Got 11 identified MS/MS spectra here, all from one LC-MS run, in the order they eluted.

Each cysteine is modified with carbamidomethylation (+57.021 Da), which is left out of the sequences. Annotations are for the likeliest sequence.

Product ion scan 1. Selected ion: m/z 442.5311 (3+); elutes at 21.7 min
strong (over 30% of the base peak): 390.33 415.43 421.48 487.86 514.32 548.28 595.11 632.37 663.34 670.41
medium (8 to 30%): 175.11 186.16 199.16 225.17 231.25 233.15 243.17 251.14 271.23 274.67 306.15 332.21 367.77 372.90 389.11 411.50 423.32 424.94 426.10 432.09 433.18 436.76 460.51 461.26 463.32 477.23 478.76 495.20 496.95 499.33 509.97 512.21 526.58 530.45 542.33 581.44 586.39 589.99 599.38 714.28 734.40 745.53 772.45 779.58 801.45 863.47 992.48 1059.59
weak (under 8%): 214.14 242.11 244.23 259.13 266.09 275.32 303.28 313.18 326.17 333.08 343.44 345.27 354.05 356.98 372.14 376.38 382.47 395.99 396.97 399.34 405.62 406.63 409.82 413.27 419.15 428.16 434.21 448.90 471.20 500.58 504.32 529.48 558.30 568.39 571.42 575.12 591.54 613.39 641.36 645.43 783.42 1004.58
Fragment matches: y1+ +R at 175.11, y2+ +K at 303.28, y3+ +S at 390.33, y4+ +A at 461.26, y4++ at 231.25, y5+ +S at 548.28, y5++ at 274.67, y6+ +D at 663.34, y7+ +A at 734.40, y7++ at 367.77, y8+ +E at 863.47, y8++ at 432.09, y9+ +E at 992.48, y9++ at 496.95, y10++ +W at 589.99, b9++ at 512.21, y9-H2O++ at 487.86, a2+ at 306.15, y6++ or b5++ at 332.21, precursor-H2O+++ at 436.76
Candidates:
1. M[Oxidation]WEEADSASKR	almost certain, 99%
Modified residues: oxidation on M1 | Chemical formula: C54H84N16O21S | Precursor mass error: -0.2 ppm | Intensity explained: 32% | Precursor neutral mass: 1324.571 Da

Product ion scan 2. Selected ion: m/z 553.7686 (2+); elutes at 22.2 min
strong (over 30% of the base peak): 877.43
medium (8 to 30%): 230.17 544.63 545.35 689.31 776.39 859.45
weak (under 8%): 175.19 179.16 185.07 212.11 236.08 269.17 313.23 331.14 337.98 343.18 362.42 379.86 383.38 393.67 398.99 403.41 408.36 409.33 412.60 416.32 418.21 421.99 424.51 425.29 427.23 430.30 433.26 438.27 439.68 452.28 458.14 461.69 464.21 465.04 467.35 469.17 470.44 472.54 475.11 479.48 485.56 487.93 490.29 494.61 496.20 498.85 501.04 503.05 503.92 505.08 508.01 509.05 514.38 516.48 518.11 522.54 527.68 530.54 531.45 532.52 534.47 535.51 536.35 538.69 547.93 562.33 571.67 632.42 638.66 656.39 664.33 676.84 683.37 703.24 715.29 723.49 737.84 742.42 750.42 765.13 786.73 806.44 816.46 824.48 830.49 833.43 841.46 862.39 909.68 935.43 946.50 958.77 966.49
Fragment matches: y1+ +R at 175.19, y3+ +MY at 469.17, y5+ +GY at 689.31, y6+ +S at 776.39, y7+ +T at 877.43, b2+ +TK at 230.17, b3+ +T at 331.14, b4+ +S at 418.21, y3-NH3+ at 452.28, y7-H2O+ at 859.45, b2-H2O+ at 212.11, precursor-H2O++ at 544.63
Candidates:
1. TKTSGYMYR	almost certain, 99%
Modified residues: none | Chemical formula: C48H75N13O15S | Precursor mass error: +0.0 ppm | Intensity explained: 46% | Precursor neutral mass: 1105.523 Da

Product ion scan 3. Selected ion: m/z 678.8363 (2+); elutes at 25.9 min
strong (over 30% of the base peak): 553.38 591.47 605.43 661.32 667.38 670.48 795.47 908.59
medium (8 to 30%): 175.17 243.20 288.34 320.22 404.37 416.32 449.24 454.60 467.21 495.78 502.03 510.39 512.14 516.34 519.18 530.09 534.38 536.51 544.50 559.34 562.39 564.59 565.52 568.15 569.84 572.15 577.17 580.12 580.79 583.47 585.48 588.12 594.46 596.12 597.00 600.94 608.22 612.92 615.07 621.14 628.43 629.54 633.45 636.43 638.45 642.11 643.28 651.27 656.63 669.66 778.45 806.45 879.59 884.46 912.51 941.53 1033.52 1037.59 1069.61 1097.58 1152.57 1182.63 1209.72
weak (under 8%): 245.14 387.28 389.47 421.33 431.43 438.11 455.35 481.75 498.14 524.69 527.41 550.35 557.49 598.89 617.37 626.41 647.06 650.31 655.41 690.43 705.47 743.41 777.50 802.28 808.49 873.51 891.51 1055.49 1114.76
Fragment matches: y1+ +R at 175.17, y2+ +L at 288.34, y3+ +Q at 416.32, y4+ +H at 553.38, y5+ +N at 667.38, y6+ +Q at 795.47, y7+ +L at 908.59, y8+ +E at 1037.59, y9+ +D at 1152.57, y10+ +G at 1209.72, y10++ at 605.43, b3+ +FGD at 320.22, b4+ +E at 449.24, b5+ +L at 562.39, b6+ +Q at 690.43, b8+ +NH at 941.53, b9+ +Q at 1069.61, b10+ +L at 1182.63, y5-NH3+ at 650.31, y6-H2O+ at 777.50, y6-NH3+ at 778.45, y7-NH3+ at 891.51, a4+ at 421.33
Candidates:
1. FGDELQNHQLR	almost certain, 99%
Modified residues: none | Chemical formula: C58H89N19O19 | Precursor mass error: -0.1 ppm | Intensity explained: 35% | Precursor neutral mass: 1355.658 Da

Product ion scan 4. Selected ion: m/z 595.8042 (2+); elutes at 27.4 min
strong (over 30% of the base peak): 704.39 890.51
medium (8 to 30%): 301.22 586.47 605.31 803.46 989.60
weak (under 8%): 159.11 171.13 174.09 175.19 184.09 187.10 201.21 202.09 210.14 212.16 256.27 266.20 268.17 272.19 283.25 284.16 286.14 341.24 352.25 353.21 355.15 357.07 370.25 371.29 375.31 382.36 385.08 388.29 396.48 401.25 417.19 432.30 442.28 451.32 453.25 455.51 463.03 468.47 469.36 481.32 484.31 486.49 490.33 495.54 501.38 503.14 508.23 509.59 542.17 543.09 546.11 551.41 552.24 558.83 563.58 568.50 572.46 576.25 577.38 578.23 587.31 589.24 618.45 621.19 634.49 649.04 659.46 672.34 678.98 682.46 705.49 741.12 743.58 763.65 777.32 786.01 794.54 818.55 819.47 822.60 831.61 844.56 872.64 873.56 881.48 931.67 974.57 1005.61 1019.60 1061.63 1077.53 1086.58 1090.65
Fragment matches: y1+ +R at 175.19, y3+ +SI at 375.31, y4+ +D at 490.33, y5+ +D at 605.31, y6+ +V at 704.39, y7+ +V at 803.46, y8+ +S at 890.51, y9+ +V at 989.60, b2+ +NS at 202.09, b3+ +V at 301.22, b4+ +S at 388.29, b6+ +VV at 586.47, y8-NH3+ at 873.56, b3-H2O+ at 283.25, b4-H2O+ at 370.25, b5-H2O+ at 469.36, b6-H2O+ at 568.50, a2+ at 174.09, y6+ 13C at 705.49
Candidates:
1. NSVSVVDDSIR	almost certain, 99%
Modified residues: none | Chemical formula: C48H83N15O20 | Precursor mass error: -0.0 ppm | Intensity explained: 61% | Precursor neutral mass: 1189.594 Da

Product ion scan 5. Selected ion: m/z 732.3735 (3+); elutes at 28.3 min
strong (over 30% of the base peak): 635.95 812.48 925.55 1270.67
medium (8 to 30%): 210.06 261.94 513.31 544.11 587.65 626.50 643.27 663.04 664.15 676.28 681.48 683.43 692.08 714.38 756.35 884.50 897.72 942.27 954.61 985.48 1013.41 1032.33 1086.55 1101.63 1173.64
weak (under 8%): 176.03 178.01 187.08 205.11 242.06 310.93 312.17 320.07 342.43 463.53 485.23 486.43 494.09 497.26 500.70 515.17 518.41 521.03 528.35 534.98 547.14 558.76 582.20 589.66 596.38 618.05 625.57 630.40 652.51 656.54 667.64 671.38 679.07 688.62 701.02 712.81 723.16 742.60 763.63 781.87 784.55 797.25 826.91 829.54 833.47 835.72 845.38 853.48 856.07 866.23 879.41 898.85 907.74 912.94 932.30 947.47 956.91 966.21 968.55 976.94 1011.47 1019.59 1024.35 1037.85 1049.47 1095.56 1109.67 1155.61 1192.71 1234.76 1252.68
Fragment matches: y4+ at 528.35, y5+ +D at 643.27, y6+ +I at 756.35, y7+ +Q at 884.50, y8+ +T at 985.48, y9+ +T at 1086.55, y9++ at 544.11, y10+ +S at 1173.64, y10++ at 587.65, y11+ +P at 1270.67, y11++ at 635.95, b5+ at 513.31, b6+ +I at 626.50, b7+ +G at 683.43, b8+ +E at 812.48, b9+ +I at 925.55, b11+ +PS at 1109.67, b12-H2O+ at 1192.71
Candidates:
1. RVAADIGEIPSTTQIDEHSR	almost certain, 99%
Modified residues: none | Chemical formula: C91H151N29O34 | Precursor mass error: +0.4 ppm | Intensity explained: 49% | Precursor neutral mass: 2194.099 Da

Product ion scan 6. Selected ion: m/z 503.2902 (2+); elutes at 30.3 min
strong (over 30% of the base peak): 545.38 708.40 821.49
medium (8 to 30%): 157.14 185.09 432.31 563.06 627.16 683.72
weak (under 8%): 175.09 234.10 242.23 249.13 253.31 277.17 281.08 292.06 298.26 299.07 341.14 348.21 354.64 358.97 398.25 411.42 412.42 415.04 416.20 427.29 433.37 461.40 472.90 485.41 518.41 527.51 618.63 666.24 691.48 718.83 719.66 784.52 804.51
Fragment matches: y1+ +R at 175.09, y3+ +QE at 432.31, y4+ +I at 545.38, y5+ +Y at 708.40, y6+ +L at 821.49, y6++ at 411.42, b2+ +AI at 185.09, b3+ +L at 298.26, a2+ or y1-H2O+ at 157.14, y3+ 13C at 433.37
Candidates:
1. AILYIQER	almost certain, 99%
Modified residues: none | Chemical formula: C46H76N12O13 | Precursor mass error: +0.4 ppm | Intensity explained: 71% | Precursor neutral mass: 1004.566 Da

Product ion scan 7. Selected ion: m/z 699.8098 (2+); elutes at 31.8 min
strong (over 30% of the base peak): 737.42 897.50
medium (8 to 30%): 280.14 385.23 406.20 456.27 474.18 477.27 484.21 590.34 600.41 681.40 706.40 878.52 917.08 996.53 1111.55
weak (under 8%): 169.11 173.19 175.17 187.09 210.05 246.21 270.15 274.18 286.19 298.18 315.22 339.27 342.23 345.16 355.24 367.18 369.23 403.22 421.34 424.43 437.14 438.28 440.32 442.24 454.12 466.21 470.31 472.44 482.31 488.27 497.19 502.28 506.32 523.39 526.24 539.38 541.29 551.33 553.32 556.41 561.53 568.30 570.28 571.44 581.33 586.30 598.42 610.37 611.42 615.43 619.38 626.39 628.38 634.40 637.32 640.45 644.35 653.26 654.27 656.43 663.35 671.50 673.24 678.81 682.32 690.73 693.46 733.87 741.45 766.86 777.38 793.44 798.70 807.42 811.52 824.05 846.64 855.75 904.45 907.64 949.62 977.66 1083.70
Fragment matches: y1+ +R at 175.17, y2+ +A at 246.21, y3+ +C at 406.20, y4+ +A at 477.27, y5+ +L at 590.34, y6+ +F at 737.42, y7+ +C at 897.50, y8+ +V at 996.53, y9+ +D at 1111.55, b2+ +EG at 187.09, b4+ +TD at 403.22, b5+ +V at 502.28, b2-H2O+ at 169.11, b3-H2O+ at 270.15, b4-H2O+ at 385.23, b5-H2O+ at 484.21, b6-H2O+ at 644.35, b8-H2O+ at 904.45, a5+ at 474.18
Candidates:
1. EGTDVCFLACAR	almost certain, 99%
Modified residues: only the fixed ones | Chemical formula: C57H91N17O20S2 | Precursor mass error: -1.2 ppm | Intensity explained: 43% | Precursor neutral mass: 1397.605 Da

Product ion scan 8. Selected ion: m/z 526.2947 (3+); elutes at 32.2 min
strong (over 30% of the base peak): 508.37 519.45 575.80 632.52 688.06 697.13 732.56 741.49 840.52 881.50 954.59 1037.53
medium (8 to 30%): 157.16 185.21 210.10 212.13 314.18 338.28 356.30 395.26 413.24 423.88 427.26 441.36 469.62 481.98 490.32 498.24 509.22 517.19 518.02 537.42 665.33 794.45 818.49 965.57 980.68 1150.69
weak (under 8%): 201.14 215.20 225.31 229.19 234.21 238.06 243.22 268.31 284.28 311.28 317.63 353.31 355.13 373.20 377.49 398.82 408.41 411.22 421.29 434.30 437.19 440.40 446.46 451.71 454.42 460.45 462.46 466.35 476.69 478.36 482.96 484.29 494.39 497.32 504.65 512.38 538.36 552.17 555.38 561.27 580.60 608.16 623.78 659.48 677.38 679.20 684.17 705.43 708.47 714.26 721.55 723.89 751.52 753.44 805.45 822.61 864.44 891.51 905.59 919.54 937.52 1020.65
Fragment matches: y4+ at 537.42, y5+ +Q at 665.33, y6+ +E at 794.45, y7+ +S at 881.50, y7++ at 441.36, y8+ +V at 980.68, y9+ +G at 1037.53, y9++ at 519.45, y10+ +L at 1150.69, y10++ at 575.80, y11++ +L at 632.52, y12++ +E at 697.13, y13++ +A at 732.56, b2+ +LA at 185.21, b3+ +E at 314.18, b4+ +L at 427.26, y8-H2O++ at 481.98, y12-H2O++ at 688.06, a2+ at 157.16, y4+ 13C at 538.36
Candidates:
1. LAELLGVSEQSFRK	almost certain, 99%
Modified residues: none | Chemical formula: C70H117N19O22 | Precursor mass error: +0.1 ppm | Intensity explained: 52% | Precursor neutral mass: 1575.862 Da

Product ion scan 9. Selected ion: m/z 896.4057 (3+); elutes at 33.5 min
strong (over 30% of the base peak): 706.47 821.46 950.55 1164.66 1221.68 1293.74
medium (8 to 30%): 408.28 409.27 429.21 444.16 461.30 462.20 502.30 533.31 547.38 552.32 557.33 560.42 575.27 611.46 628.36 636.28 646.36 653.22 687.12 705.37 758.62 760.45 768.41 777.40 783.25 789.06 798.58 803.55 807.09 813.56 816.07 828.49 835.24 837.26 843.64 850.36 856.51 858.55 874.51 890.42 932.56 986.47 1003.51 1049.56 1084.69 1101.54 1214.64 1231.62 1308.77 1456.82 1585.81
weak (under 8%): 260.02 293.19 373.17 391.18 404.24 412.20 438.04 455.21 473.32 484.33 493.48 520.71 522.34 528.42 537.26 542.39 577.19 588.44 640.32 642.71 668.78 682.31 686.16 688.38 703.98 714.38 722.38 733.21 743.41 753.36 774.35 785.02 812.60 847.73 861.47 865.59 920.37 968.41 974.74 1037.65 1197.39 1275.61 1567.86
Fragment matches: y3+ +YVK at 409.27, y4+ +I at 522.34, y6+ +PS at 706.47, y7+ +D at 821.46, y8+ +E at 950.55, y9+ +V at 1049.56, y10+ +D at 1164.66, y11+ +E at 1293.74, y12+ +Y at 1456.82, y13+ +E at 1585.81, b3+ +CET at 391.18, b4+ +A at 462.20, b5+ +I at 575.27, b6+ +A at 646.36, b7+ +N at 760.45, b8+ +N at 874.51, b9+ +E at 1003.51, b9++ at 502.30, b11+ +VE at 1231.62, b21++ at 1221.68, y6-H2O+ at 688.38, y7-H2O+ at 803.55, y8-H2O+ at 932.56, b3-H2O+ at 373.17, b4-H2O+ at 444.16, b5-H2O+ at 557.33, b6-H2O+ at 628.36, b7-NH3+ at 743.41, b8-H2O+ at 856.51, b9-NH3+ at 986.47, b13-H2O++ at 753.36, precursor-H2O+++ at 890.42
Candidates:
1. CETAIANNEVEYEDVEDPSIYVK	almost certain, 99%
Modified residues: only the fixed ones | Chemical formula: C115H175N27O45S | Precursor mass error: -0.1 ppm | Intensity explained: 56% | Precursor neutral mass: 2686.195 Da

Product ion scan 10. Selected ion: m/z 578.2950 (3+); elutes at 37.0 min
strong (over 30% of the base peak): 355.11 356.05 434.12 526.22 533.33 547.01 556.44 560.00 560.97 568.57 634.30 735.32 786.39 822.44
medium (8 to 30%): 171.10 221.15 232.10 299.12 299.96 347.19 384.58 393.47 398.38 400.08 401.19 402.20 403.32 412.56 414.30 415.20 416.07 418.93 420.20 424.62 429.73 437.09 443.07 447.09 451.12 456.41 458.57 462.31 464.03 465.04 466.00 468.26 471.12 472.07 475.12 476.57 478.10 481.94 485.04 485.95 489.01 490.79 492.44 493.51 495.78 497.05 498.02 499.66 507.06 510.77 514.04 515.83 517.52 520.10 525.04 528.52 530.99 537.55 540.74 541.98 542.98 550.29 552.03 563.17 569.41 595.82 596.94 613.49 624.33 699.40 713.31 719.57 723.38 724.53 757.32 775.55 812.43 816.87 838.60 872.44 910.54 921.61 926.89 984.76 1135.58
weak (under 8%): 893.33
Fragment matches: y2+ +GR at 232.10, y3+ +D at 347.19, y4+ +S at 434.12, y5+ +V at 533.33, y6+ +T at 634.30, y7+ +T at 735.32, y8+ +S at 822.44, y10++ +VV at 510.77, y11+ +D at 1135.58, y11++ at 568.57, y16++ at 838.60, b2+ +GI at 171.10, b3+ +Q at 299.12, b4+ +D at 414.30, b7+ +AID at 713.31, b8+ +V at 812.43, b9++ +V at 456.41, b11++ +ST at 550.29, b5-NH3+ at 468.26, b9-H2O+ at 893.33
Candidates:
1. GIQDAIDVVSTTVSDGR	almost certain, 99%
Modified residues: none | Chemical formula: C71H121N21O29 | Precursor mass error: -0.4 ppm | Intensity explained: 25% | Precursor neutral mass: 1731.863 Da

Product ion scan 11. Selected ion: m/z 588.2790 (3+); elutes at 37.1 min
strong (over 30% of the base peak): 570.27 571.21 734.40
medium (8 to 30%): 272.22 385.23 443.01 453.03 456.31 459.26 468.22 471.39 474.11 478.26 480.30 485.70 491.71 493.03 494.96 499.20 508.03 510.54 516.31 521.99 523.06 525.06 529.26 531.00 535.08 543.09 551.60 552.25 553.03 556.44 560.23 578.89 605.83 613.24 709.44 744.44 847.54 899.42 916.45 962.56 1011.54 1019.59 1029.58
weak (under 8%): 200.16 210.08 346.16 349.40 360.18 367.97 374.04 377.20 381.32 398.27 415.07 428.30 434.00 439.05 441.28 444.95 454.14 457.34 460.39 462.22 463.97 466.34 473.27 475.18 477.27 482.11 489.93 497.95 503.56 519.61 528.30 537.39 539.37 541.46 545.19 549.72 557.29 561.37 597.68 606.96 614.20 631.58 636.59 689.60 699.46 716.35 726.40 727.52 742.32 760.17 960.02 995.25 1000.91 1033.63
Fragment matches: y2+ +PR at 272.22, y3+ +I at 385.23, y4+ +A at 456.31, y5+ +D at 571.21, y6+ +Y at 734.40, y7+ +L at 847.54, y8+ +D at 962.56, y9+ +G at 1019.59, y9++ at 510.54, b5+ at 459.26, b8+ +DGL at 744.44, b10+ +GD at 916.45, b11+ +L at 1029.58, b5-H2O+ at 441.28, b7-H2O+ at 613.24, b8-H2O+ at 726.40, b11-H2O+ at 1011.54, y4+ 13C at 457.34, b5+ 13C at 460.39
Candidates:
1. DTGNADGLGDLYDAIPR	almost certain, 99%
Modified residues: none | Chemical formula: C74H115N21O29 | Precursor mass error: -1.0 ppm | Intensity explained: 34% | Precursor neutral mass: 1761.815 Da

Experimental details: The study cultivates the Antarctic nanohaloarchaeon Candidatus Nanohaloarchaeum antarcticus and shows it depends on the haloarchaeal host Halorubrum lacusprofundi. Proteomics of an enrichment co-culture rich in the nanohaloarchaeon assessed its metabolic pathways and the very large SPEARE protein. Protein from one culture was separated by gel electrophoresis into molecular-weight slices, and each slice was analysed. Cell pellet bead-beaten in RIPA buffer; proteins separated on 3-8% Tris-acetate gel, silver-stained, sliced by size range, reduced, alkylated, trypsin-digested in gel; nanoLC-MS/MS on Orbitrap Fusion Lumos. Conditions of this sample: run type: fraction series; organism: Candidatus Nanohaloarchaeum antarcticus with Halorubrum lacusprofundi (enrichment co-culture); material: cells (whole cell protein extract); extract: SDS-PAGE gel slice, in-gel trypsin digest; fraction: gel slice 175-315 kDa. The enzyme used for digestion was trypsin. MS instrument: Orbitrap Fusion Lumos. Low-resolution MS/MS; allow 0.5 m/z on fragment masses.